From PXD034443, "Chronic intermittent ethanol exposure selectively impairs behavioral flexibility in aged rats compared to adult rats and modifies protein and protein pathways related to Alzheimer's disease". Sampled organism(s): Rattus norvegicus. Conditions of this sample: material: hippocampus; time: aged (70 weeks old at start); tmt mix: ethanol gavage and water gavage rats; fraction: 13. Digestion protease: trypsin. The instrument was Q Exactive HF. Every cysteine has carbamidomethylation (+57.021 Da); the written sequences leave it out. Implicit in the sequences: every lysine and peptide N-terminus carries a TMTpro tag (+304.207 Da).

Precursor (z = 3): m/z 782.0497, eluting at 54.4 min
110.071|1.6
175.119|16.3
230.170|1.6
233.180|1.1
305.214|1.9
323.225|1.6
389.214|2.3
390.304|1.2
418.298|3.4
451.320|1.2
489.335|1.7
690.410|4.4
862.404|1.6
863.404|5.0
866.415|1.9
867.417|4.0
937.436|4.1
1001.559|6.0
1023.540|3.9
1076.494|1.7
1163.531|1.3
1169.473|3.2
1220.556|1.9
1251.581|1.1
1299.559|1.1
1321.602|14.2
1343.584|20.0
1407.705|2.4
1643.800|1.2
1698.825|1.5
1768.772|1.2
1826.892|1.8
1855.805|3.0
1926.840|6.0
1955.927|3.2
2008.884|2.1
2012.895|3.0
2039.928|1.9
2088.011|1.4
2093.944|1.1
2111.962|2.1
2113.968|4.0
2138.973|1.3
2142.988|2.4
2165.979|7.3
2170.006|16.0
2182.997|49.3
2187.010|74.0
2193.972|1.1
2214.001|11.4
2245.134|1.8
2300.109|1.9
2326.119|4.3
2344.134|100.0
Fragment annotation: 175.119 [y1], 389.214 [y3], 937.436 [y7], 1163.531 [y9], 1220.556 [y10], 1321.602 [y11], 1768.772 [y16], 1855.805 [y17], 1926.840 [y18], 418.298 [b1], 489.335 [b2], 690.410 [b5], 1023.540 [b8], 1407.705 [b12], 1698.825 [b14], 1826.892 [b15], 1955.927 [b16], 2170.006 [b18], 390.304 [a1], 2344.134 [p], 305.214 [whole tag]
ID: LASGGPVDTGPEYQQEVDR with a sodium ion in place of a proton (+21.982 Da) (unlocalised) - 90%
From protein: ATP synthase peripheral stalk subunit F6, mitochondrial (Atp5pf, P21571) | Measured neutral mass: 2343.127 Da